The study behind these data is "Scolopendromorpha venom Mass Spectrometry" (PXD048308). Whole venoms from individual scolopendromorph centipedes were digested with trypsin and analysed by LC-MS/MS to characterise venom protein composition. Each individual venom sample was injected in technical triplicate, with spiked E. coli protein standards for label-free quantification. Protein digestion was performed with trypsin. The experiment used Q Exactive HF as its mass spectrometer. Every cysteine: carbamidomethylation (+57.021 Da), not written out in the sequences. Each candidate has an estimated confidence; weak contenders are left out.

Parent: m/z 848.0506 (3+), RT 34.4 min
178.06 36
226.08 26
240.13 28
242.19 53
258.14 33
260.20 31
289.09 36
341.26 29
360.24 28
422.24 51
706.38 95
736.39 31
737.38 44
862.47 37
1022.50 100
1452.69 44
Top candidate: CQKLDTCEEDQICGVGNLFQK [highly likely, 90%]
Molecular formula: C104H168N30O38S3 | Mass error: +0.1 ppm | Intensity explained: 58% | Protein match: SLPTX11 (A0A646QE15) | Position in protein: 162-182 | Precursor neutral mass: 2541.130 Da
Fragment annotation:
422.24 → y3
706.38 → y6
862.47 → y8
1022.50 → y9
289.09 → b2
258.14 → y2-NH3
242.19 → internal-KL